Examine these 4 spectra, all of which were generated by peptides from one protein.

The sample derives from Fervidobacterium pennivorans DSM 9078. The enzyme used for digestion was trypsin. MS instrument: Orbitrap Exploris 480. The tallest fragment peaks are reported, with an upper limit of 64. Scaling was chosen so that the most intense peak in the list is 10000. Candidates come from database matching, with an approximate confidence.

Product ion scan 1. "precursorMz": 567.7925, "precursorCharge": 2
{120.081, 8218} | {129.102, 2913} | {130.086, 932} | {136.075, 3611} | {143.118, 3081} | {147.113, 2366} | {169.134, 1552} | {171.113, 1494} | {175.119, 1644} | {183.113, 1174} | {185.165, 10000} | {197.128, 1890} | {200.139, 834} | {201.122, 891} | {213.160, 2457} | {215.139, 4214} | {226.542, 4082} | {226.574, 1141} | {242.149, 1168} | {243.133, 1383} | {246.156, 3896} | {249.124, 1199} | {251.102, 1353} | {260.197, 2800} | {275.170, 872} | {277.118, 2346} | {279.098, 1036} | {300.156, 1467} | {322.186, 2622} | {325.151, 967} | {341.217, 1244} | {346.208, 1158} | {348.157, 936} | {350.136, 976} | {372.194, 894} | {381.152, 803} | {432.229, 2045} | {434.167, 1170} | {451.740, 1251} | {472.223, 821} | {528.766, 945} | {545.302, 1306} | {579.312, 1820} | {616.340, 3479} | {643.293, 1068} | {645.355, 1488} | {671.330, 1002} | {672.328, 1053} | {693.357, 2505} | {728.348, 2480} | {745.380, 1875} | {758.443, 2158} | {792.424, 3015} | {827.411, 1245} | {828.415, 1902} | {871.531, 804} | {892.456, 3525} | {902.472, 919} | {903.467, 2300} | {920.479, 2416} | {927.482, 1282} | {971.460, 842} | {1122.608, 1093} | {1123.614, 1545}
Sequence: EIFEAIADAR (very high)
Assigned peaks: 120.081: F immonium | 175.119: y1+ | 215.139: a2+ | 243.133: b2+ | 246.156: y2+ | 300.156: y6-NH3++ | 348.157: int. FEA | 372.194: b3-H2O+ | 545.302: y5+ | 616.340: y6+ | 728.348: y7-NH3+ | 745.380: y7+ | 892.456: y8+

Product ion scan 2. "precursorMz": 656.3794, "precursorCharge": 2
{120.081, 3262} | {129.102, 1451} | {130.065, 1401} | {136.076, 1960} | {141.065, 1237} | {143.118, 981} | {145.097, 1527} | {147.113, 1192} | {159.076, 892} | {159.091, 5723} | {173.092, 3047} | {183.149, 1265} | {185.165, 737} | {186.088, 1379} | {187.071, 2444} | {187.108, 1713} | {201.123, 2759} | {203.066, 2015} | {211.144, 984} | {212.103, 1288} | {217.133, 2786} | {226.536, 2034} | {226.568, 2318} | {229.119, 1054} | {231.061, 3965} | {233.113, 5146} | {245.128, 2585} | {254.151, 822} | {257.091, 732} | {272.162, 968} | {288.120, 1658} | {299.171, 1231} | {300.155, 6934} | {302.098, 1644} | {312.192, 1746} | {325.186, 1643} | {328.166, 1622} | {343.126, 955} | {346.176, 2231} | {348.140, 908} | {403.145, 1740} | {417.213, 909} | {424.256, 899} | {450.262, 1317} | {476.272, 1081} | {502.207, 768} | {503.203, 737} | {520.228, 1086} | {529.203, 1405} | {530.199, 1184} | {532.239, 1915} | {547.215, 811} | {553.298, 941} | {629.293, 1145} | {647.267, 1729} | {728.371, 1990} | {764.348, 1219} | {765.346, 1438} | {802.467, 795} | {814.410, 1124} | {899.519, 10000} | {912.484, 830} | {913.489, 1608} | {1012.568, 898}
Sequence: ADLIPNLVETVK (very high)
Assigned peaks: 129.102: y1-H2O+ | 147.113: y1+ | 159.076: a2+ | 187.071: b2+ | 272.162: a3+ | 300.155: b3+ | 325.186: int. IPN | 424.256: int. PNLV | 450.262: y8++ | 476.272: y4+ | 553.298: int. PNLVE | 802.467: y7+ | 899.519: y8+

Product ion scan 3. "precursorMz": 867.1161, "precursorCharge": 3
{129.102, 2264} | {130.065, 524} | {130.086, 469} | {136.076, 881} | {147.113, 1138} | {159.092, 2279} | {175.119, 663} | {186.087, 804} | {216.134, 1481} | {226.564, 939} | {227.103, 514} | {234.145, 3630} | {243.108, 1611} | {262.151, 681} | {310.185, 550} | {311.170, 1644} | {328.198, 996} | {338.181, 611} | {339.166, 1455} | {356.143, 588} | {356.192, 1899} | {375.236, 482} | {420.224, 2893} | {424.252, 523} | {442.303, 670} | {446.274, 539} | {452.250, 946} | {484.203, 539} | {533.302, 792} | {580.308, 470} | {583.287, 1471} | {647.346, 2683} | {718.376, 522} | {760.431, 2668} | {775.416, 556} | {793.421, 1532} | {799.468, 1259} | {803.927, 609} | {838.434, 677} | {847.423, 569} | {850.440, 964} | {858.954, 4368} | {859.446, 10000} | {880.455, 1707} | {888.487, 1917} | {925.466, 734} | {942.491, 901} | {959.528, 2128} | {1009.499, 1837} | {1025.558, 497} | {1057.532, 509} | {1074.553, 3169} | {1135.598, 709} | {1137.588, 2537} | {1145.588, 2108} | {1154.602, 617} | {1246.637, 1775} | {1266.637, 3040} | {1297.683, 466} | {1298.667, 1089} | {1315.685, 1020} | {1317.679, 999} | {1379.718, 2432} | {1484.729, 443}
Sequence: SKLIGAQTPEEQATADAQLNSALSR (very high)
Assigned peaks: 175.119: y1+ | 216.134: b2+ | 262.151: y2+ | 356.143: int. PEE | 356.192: int. QLN | 375.236: y3+ | 442.303: b4+ | 446.274: y4+ | 484.203: int. PEEQ | 533.302: y5+ | 647.346: y6+ | 760.431: y7+ | 799.468: b8+ | 847.423: b17-H2O++ | 888.487: y8+ | 942.491: y9-NH3+ | 959.528: y9+ | 1025.558: b10+ | 1057.532: y10-NH3+ | 1074.553: y10+ | 1137.588: b11-NH3+ | 1145.588: y11+ | 1154.602: b11+ | 1246.637: y12+ | 1317.679: y13+

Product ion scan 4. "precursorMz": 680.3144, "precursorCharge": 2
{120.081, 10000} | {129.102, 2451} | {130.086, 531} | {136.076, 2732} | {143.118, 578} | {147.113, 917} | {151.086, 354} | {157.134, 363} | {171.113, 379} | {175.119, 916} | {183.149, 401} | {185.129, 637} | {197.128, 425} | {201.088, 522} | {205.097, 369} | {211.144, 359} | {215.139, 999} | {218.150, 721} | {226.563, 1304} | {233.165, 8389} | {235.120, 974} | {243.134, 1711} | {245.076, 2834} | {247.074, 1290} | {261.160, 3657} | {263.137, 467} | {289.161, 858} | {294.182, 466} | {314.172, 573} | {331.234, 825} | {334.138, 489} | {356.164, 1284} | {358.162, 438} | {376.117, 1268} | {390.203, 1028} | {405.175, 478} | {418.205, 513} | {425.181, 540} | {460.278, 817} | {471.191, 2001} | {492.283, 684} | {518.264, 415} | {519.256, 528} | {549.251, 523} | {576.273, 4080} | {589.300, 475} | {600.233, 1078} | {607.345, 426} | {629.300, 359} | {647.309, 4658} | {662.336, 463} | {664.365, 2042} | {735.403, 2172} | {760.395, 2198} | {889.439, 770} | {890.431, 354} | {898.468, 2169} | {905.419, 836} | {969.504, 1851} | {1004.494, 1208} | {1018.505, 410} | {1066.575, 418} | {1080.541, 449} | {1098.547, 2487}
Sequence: [-17.0265]-QLMDELAGTENR (very high)
Assigned peaks: 175.119: y1+ | 197.128: a2+ | 289.161: y2+ | 314.172: int. ELA | 356.164: b3+ | 358.162: int. DEL | 376.117: int. MDE | 418.205: y3+ | 471.191: b4+ | 519.256: y4+ | 576.273: y5+ | 600.233: b5+ | 629.300: y6-H2O+ | 647.309: y6+ | 760.395: y7+ | 889.439: y8+
Looks chimeric with: FLEAYAGFELAK (2+, m/z 679.85): 147.113: y1+ | 218.150: y2+ | 261.160: b2+ | 331.234: y3+ | 390.203: b3+ | 460.278: y4+ | 607.345: y5+ | 664.365: y6+ | 735.403: y7+ | 898.468: y8+ | 969.504: y9+ | 1098.547: y10+

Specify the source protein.
LemA family protein (Ferpe_1970, H9UES5).

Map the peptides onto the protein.
ADLIPNLVETVK (53-64), EIFEAIADAR (72-81), SKLIGAQTPEEQATADAQLNSALSR (82-106), QLMDELAGTENR (125-136).

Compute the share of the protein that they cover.
Coverage by residue: 59 of 189 (31%).